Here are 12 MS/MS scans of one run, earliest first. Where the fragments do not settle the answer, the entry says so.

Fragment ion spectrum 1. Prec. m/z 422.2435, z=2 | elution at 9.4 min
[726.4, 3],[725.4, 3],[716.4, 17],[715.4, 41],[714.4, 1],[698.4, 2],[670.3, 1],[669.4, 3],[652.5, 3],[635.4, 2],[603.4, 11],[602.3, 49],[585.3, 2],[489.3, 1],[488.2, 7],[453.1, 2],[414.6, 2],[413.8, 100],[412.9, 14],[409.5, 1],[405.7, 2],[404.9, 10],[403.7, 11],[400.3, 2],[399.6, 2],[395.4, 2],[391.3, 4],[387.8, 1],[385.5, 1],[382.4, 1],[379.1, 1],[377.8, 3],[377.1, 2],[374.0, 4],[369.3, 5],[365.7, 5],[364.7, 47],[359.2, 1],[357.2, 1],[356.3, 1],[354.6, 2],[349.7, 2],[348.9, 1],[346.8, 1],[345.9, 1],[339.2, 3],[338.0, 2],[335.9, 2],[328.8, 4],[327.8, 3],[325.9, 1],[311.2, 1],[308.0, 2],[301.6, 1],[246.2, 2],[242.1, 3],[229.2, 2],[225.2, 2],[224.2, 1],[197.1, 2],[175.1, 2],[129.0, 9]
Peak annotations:
175.1 y1 +R
246.2 y2 +A
488.2 y4 +NQ
602.3 y5 +N
715.4 y6 +L
242.1 b2 +KL
669.4 b6
585.3 y5-NH3
698.4 y6-NH3
225.2 b2-NH3
339.2 b3-NH3
412.9 precursor-H2O++
489.3 y4 M+1
603.4 y5 M+1
670.3 b6 M+1
716.4 y6 M+1
Candidate sequences:
* KLNNQAR | 99%
Calculated monoisotopic mass: 842.4722 Da
Error: +0.2 ppm
Explained intensity: 38%

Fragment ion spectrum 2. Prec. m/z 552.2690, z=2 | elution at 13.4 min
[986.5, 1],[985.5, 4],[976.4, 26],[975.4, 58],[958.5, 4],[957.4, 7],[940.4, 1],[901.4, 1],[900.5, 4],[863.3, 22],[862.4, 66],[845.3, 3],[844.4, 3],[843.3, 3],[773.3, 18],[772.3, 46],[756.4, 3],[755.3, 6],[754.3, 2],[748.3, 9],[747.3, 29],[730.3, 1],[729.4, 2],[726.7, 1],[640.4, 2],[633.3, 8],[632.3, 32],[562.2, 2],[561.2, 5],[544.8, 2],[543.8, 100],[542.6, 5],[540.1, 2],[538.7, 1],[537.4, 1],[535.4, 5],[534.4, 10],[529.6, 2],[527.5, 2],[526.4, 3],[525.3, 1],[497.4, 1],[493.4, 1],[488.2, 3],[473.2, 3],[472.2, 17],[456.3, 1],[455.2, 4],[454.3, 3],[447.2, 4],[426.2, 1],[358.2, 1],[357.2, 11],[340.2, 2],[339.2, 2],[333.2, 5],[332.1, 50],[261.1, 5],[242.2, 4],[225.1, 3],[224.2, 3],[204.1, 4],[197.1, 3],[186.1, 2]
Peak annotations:
204.1 y2 +GK
261.1 y3 +G
332.1 y4 +A
447.2 y5 +D
561.2 y6 +N
632.3 y7 +A
747.3 y8 +D
862.4 y9 +D
975.4 y10 +L
488.2 y10++
242.2 b2 +KL
357.2 b3 +D
472.2 b4 +D
772.3 b7 +AND
843.3 b8 +A
900.5 b9 +G
224.2 b2-H2O
339.2 b3-H2O
454.3 b4-H2O
455.2 b4-NH3
640.4 b6-NH3
754.3 b7-H2O
755.3 b7-NH3
358.2 b3 M+1
456.3 b4-NH3 M+1
473.2 b4 M+1
562.2 y6 M+1
633.3 y7 M+1
748.3 y8 M+1
756.4 b7-NH3 M+1
773.3 b7 M+1
863.3 y9 M+1
901.4 b9 M+1
976.4 y10 M+1
Candidate sequences:
* KLDDANDAGGK | 99%
Calculated monoisotopic mass: 1102.5255 Da
Error: -1.8 ppm
Explained intensity: 72%

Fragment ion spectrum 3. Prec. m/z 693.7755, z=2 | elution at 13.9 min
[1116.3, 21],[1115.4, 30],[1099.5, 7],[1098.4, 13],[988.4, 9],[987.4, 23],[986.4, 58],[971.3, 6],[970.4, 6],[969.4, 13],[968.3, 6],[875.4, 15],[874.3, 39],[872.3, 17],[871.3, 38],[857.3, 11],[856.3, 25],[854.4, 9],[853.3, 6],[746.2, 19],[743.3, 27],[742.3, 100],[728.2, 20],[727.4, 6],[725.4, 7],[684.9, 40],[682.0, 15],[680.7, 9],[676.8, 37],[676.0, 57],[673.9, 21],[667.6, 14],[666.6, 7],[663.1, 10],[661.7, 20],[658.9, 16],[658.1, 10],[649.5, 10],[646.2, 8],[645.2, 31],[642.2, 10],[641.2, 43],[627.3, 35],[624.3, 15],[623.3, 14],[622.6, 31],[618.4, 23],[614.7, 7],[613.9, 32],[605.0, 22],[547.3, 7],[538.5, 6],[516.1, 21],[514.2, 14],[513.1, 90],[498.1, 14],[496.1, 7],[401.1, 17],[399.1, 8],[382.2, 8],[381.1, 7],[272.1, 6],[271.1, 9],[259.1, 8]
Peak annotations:
271.1 y2 +HD
399.1 y3 +Q
513.1 y4 +N
641.2 y5 +Q
742.3 y6 +T
871.3 y7 +E
986.4 y8 +D
1115.4 y9 +E
622.6 y10++ +E
272.1 b3 +AAE
401.1 b4 +E
516.1 b5 +D
645.2 b6 +E
746.2 b7 +T
874.3 b8 +Q
381.1 y3-H2O
382.2 y3-NH3
496.1 y4-NH3
725.4 y6-NH3
853.3 y7-H2O
968.3 y8-H2O
498.1 b5-H2O
728.2 b7-H2O
856.3 b8-H2O
1098.4 b10-H2O or y9-NH3
684.9 precursor-H2O++
514.2 y4 M+1
642.2 y5 M+1
646.2 b6 M+1
743.3 y6 M+1
872.3 y7 M+1
875.4 b8 M+1
987.4 y8 M+1
Candidate sequences:
* AAEEDETQNQHD | 99%
Calculated monoisotopic mass: 1385.5331 Da
Error: +2.4 ppm
Explained intensity: 62%

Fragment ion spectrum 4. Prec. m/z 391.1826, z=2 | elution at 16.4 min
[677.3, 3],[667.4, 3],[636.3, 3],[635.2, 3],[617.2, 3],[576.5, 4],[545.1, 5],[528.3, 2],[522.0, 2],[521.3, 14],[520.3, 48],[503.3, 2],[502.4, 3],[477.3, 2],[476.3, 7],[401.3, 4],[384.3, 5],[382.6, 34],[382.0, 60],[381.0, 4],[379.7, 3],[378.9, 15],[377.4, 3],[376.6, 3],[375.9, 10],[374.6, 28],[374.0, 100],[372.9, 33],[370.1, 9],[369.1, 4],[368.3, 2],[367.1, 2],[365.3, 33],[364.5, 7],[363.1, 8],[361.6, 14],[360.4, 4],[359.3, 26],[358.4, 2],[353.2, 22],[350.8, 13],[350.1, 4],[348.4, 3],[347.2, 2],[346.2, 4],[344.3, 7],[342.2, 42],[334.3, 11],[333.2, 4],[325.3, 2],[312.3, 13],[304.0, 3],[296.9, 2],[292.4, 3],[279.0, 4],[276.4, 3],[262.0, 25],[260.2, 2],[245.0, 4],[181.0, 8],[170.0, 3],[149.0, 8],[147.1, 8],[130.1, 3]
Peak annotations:
147.1 y1 +K
262.0 y2 +N[Deamidated]
365.3 y3 +C
346.2 b3 +LTM
520.3 b5 +AC
635.2 b6 +N[Deamidated]
130.1 y1-NH3
617.2 b6-H2O
382.0 precursor-H2O++
521.3 b5 M+1
Candidate sequences:
* LTMACN[Deamidated]K | 65%

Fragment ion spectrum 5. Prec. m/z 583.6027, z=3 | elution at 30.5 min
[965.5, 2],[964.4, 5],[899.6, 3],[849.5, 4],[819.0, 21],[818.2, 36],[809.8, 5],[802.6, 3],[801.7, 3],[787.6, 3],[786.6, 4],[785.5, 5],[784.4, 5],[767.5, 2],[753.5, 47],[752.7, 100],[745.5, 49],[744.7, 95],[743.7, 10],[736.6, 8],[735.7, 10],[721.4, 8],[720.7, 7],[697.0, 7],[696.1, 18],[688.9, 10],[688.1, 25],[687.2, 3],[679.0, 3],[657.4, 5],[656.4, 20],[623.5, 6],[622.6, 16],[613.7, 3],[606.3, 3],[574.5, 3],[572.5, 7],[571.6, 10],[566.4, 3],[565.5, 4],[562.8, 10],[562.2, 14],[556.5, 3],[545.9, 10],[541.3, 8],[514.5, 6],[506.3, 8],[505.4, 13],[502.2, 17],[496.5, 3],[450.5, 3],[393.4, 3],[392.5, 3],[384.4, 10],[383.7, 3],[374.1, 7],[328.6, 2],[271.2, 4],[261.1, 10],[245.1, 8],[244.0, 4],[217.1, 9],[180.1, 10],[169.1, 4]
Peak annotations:
541.3 y5
656.4 y6 +D
784.4 y7 +Q
899.6 y8 +D
450.5 y8++
744.7 y13++
818.2 y14++ +M[Oxidation]
261.1 b2 +IM[Oxidation]
374.1 b3 +I
505.4 b4 +M
606.3 b5 +T
721.4 b6 +D
657.4 y6 M+1
Candidate sequences:
* IM[Oxidation]IMTDQ[Deamidated]DQDGSHIK | 60%
* IMIM[Oxidation]TDQDQDGSHIK isolated at M+1 | 30%

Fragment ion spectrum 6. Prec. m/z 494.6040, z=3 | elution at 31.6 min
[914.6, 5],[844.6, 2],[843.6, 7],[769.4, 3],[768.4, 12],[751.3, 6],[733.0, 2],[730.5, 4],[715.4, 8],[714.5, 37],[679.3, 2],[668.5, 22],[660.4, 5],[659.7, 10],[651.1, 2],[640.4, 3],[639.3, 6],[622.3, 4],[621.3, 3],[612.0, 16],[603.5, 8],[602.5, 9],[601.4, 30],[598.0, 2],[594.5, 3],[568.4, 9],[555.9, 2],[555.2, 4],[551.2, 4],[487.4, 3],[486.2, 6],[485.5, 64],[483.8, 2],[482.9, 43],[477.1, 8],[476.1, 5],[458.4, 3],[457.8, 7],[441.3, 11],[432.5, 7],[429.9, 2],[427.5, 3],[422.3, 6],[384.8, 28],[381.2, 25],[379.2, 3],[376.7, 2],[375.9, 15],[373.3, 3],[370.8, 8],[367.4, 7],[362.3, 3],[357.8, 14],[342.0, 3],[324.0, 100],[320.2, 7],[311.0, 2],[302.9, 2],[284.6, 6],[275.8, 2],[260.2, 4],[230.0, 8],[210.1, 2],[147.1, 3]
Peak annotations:
147.1 y1 +K
260.2 y2 +L
373.3 y3 +L
601.4 y5 +DL
730.5 y6 +E
843.6 y7 +L
422.3 y7++
639.3 b6
320.2 b6++
441.3 b8++ +LE
612.0 b11++ +DLL
668.5 b12++ +L
659.7 b12-H2O++ or b12-NH3++
602.5 y5 M+1
640.4 b6 M+1
844.6 y7 M+1
Candidate sequences:
* GIM[Oxidation]AYSLEDLLLK | 85%
Calculated monoisotopic mass: 1480.7847 Da
Error: +3.7 ppm
Explained intensity: 22%

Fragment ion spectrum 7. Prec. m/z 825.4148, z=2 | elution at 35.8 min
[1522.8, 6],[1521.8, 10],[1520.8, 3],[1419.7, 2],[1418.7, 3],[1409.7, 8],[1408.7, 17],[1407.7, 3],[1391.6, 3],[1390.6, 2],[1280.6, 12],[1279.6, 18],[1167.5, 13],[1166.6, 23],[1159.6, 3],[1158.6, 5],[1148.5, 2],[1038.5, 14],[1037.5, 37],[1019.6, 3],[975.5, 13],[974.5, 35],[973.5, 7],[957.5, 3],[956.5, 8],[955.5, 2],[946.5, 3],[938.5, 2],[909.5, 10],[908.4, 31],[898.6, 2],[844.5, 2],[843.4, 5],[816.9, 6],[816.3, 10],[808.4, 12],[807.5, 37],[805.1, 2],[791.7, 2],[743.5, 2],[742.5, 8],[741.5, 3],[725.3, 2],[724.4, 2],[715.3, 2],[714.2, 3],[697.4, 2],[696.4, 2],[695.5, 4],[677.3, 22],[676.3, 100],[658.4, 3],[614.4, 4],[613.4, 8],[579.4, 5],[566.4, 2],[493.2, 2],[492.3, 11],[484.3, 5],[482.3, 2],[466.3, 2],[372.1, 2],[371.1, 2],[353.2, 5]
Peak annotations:
492.3 y4
579.4 y5 +S
676.3 y6 +P
807.5 y7 +M
908.4 y8 +T
1037.5 y9 +E
1166.6 y10 +E
1279.6 y11 +L
1408.7 y12 +Q[Deamidated]
1521.8 y13 +L
371.1 b3 +KLQ[Deamidated]
484.3 b4 +L
613.4 b5 +E
742.5 b6 +E
843.4 b7 +T
974.5 b8 +M
1158.6 b10 +PS
1418.7 b12 +PY
658.4 y6-H2O
1019.6 y9-H2O
1148.5 y10-H2O
1390.6 y12-H2O
1391.6 y12-NH3
353.2 b3-H2O
466.3 b4-H2O
724.4 b6-H2O
956.5 b8-H2O
946.5 a8
816.3 precursor-H2O++
493.2 y4 M+1
614.4 b5 M+1
677.3 y6 M+1
743.5 b6 M+1
808.4 y7 M+1
844.5 b7 M+1
909.5 y8 M+1
975.5 b8 M+1
1038.5 y9 M+1
1159.6 b10 M+1
1167.5 y10 M+1
1280.6 y11 M+1
1409.7 y12 M+1
1419.7 b12 M+1
1522.8 y13 M+1
Candidate sequences:
* KLQ[Deamidated]LEETMPSPYGR | 98%
Calculated monoisotopic mass: 1648.8131 Da
Error: +1.2 ppm
Explained intensity: 90%

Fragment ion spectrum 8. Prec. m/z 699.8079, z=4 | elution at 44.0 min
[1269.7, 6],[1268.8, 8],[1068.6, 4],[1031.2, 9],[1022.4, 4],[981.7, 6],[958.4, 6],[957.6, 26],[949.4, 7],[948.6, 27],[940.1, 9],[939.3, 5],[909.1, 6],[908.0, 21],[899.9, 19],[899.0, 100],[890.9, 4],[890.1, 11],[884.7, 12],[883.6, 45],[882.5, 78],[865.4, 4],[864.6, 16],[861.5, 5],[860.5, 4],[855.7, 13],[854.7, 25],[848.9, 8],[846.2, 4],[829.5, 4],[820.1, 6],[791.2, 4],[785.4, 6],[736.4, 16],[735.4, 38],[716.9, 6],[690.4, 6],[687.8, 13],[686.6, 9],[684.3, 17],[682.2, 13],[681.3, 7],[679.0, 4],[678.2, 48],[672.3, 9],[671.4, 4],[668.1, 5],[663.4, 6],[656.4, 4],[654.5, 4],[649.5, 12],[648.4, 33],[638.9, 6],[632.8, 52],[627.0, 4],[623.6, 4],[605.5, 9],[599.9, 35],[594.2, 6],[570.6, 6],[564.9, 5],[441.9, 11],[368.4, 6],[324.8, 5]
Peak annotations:
648.4 y6
324.8 y6++
735.4 y7 +S
368.4 y7++
882.5 y8 +F
441.9 y8++
981.7 y9 +V
1068.6 y10 +S
671.4 y13++ +DSA
785.4 b14++
864.6 b16++ +SA
908.0 b17++ +S
957.6 b18++ +V
1031.2 b19++ +F
1268.8 b24++
899.0 b17-H2O++
948.6 b18-H2O++
649.5 y6 M+1
736.4 y7 M+1
883.6 y8 M+1
Candidate sequences:
* SEDDSAKFDSNEEDSASVFSPSFGLK isolated at M+1 | 60%
* SEDDSAKFDSN[Deamidated]EEDSASVFSPSFGLK | 15%

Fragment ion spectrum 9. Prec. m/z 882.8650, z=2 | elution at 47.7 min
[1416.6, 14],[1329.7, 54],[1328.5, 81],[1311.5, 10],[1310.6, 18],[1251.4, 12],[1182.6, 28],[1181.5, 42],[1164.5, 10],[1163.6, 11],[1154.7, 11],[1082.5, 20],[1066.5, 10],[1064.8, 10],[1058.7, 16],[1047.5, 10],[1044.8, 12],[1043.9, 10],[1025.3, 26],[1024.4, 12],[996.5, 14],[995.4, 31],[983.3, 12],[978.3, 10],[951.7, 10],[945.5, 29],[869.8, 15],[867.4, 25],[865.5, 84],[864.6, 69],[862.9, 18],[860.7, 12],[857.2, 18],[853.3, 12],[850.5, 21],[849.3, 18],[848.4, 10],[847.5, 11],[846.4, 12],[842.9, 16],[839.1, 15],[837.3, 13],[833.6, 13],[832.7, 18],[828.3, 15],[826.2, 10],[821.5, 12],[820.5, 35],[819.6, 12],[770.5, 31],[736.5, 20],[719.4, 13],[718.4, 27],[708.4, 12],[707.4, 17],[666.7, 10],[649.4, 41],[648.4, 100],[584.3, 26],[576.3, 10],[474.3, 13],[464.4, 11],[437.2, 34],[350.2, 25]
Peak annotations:
437.2 y4
584.3 y5 +F
770.5 y7 +SV
837.3 b7
995.4 b9 +SA
1082.5 b10 +S
1181.5 b11 +V
1328.5 b12 +F
576.3 b5-NH3
978.3 b9-NH3
1163.6 b11-H2O
1310.6 b12-H2O
350.2 y3 or b3
996.5 b9 M+1
1164.5 b11-H2O M+1
1182.6 b11 M+1
1311.5 b12-H2O M+1
1329.7 b12 M+1
Candidate sequences:
* FDSNEEDSASVFSPSF | 99%
Calculated monoisotopic mass: 1763.7162 Da
Error: -0.4 ppm
Explained intensity: 33%

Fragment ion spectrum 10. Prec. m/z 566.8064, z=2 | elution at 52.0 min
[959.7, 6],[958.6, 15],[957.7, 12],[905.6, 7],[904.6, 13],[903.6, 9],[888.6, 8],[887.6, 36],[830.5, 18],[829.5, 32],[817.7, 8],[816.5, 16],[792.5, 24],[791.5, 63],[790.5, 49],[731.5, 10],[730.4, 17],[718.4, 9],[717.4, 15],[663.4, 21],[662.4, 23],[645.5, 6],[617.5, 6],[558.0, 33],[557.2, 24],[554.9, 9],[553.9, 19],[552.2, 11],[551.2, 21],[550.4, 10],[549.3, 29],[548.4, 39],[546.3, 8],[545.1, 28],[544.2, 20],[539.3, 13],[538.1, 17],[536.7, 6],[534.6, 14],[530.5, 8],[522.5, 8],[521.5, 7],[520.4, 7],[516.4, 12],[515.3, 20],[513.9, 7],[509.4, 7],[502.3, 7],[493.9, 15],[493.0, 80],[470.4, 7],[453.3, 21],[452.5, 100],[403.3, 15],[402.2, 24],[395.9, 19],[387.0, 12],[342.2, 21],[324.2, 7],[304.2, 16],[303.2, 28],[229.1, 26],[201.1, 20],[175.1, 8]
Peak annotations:
175.1 y1 +R
304.2 y2 +Q[Deamidated]
403.3 y3 +V
663.4 y5 +M[Oxidation]L
791.5 y6 +Q
904.6 y7 +I
509.4 y8++ +L
229.1 b2 +DL
342.2 b3 +I
470.4 b4 +Q
617.5 b5 +M[Oxidation]
730.4 b6 +L
829.5 b7 +V
958.6 b8 +Q[Deamidated]
645.5 y5-H2O
887.6 y7-NH3
324.2 b3-H2O
201.1 a2
558.0 precursor-H2O++
731.5 b6 M+1
792.5 y6 M+1
830.5 b7 M+1
888.6 y7-NH3 M+1
905.6 y7 M+1
959.7 b8 M+1
Candidate sequences:
* DLIQM[Oxidation]LVQ[Deamidated]R | 85%
* DLIQ[Deamidated]M[Oxidation]LVQR | 5%
Calculated monoisotopic mass: 1131.5958 Da
Error: +2.2 ppm
Explained intensity: 36%

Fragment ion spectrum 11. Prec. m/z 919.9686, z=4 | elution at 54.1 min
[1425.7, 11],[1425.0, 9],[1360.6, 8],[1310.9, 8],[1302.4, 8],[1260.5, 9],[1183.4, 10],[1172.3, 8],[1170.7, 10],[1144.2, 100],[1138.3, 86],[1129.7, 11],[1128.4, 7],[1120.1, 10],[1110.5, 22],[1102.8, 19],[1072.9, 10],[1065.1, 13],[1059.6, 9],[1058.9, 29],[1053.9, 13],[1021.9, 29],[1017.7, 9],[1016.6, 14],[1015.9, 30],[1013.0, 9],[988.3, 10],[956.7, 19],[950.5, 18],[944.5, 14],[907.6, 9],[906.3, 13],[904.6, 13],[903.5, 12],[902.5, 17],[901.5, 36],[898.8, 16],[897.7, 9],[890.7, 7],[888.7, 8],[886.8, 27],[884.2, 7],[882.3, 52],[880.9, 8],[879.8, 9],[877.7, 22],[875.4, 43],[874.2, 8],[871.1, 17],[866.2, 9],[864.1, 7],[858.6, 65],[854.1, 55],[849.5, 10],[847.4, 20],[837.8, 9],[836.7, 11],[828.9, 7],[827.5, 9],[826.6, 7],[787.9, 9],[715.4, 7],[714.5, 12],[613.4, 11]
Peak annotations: none
Candidate sequences: unknown

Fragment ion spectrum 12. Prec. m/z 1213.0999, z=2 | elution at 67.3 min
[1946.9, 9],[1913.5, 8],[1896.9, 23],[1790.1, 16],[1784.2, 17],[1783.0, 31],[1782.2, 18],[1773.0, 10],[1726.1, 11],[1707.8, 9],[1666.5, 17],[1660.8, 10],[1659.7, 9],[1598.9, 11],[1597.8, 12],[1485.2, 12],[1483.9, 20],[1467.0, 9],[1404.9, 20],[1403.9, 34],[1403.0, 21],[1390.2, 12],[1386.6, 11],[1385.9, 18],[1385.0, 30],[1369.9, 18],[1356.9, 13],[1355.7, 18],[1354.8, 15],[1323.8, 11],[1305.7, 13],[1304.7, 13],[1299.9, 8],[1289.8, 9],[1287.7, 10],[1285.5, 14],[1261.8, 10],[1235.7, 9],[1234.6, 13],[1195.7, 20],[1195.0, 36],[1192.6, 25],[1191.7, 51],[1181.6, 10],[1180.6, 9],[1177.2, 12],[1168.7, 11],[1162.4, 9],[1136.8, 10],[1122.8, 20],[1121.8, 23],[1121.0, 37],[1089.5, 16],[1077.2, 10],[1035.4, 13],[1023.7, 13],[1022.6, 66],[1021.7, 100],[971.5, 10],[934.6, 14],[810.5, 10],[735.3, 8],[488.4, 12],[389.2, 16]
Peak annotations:
389.2 y3 +VDR
488.4 y4 +V
934.6 y8
1021.7 y9 +S
1121.0 y10 +V
1191.7 y11 +A
1354.8 y12 +Y
1483.9 y13 +Q[Deamidated]
1597.8 y14 +N
1726.1 y15 +Q
1783.0 y16 +G
1234.6 b11
1305.7 b12 +A
810.5 b8-H2O
1287.7 b12-H2O
1773.0 b17-H2O
1022.6 y9 M+1
1121.8 y10 M+1
1192.6 y11 M+1
1235.7 b11 M+1
1598.9 y14 M+1
Candidate sequences:
* GTIQ[Deamidated]ELGQNQ[Deamidated]YAVSGEIFVVDR | 40%
* GTIQELGQ[Deamidated]NQ[Deamidated]YAVSGEIFVVDR | 20%
* GTIQELGQN[Deamidated]Q[Deamidated]YAVSGEIFVVDR | 15%
* GTIQELGQNQ[Deamidated]YAVSGEIFVVDR isolated at M+1 | 10%

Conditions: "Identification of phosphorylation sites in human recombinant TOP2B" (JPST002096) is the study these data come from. The sample comes from Homo sapiens. In vitro kinase assay, SDS-PAGE, TOP2B band excised; in-gel reduction (TCEP), alkylation (iodoacetamide), trypsin digestion; nano C18 LC, 60 min gradient; LTQ-Orbitrap Velos Pro, positive mode, top-10 data-dependent CID; Mascot phosphosite search. Sample conditions: strain: HEK293 (protein source); material: recombinant deubiquitinated TOP2B protein, gel band; treatment: none (ERK storage buffer); method: nano C18 LC-MS/MS, LTQ-Orbitrap Velos Pro, CID top-10. Proteolysis: trypsin. The experiment used CID for fragmentation. Fragment masses are of low resolution, good to about 0.5 m/z.